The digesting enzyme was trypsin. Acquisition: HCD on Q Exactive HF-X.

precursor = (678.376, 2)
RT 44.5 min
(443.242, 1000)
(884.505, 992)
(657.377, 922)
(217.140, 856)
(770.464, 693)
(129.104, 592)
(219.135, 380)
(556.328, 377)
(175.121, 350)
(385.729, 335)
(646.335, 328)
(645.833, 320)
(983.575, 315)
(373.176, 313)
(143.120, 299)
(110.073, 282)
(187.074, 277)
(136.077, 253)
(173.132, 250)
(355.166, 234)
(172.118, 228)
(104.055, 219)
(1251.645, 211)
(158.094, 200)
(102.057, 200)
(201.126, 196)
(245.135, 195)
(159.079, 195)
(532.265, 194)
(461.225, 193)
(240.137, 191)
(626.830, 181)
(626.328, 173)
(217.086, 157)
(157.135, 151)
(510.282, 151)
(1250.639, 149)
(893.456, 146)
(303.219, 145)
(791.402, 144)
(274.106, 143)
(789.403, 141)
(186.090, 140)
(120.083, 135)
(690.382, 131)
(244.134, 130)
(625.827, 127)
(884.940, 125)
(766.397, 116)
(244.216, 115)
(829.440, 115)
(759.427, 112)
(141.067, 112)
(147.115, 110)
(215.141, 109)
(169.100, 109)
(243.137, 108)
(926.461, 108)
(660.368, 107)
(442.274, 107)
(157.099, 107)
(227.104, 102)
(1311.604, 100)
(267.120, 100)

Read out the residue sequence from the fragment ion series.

In neutral form, the 2+ precursor at m/z 678.376 has a mass of 1354.737 Da.

y series, C-terminal residue first, counted from water plus a proton (19.018):
y1 175.121: +156.103 = R
y? 443.242: +268.121 = an unresolved gap
y? 556.328: +113.086 = L/I
y? 657.377: +101.049 = T
y? 770.464: +113.087 = L/I
y? 884.505: +114.041 = N
y? 983.575: +99.070 = V
Delta (MH+ - last y): 372.17 = tentatively W + W

b ladder (N-terminus first), start = proton (1.007):
b? 157.099: +156.092 = a gap that could be R, or G + V
b? 244.134: +87.035 = S
b? 373.176: +129.042 = E

These steps get as far as [gap 156.092]SEVNLTL[gap 268.121]R, leaving the gaps open. L = Leu or Ile.

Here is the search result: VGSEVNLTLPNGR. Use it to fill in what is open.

VG accounts for the 156.092 gap (calc. 156.090).
PNG accounts for the 268.121 gap (calc. 268.117).
Total: 1354.720 Da calculated, 1354.737 Da from the precursor.

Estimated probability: 0.99
Peaks accounted for: 175.12 y1; 443.24 y4; 556.33 y5; 657.38 y6; 770.46 y7; 884.51 y8; 983.58 y9; 157.10 b2; 244.13 b3; 373.18 b4; 158.09 y1-NH3; 355.17 b4-H2O; 129.10 a2; 215.14 internal-LT; 217.09 internal-SE; 274.11 internal-GSE; 442.27 internal-NLTL; 102.06 imm. E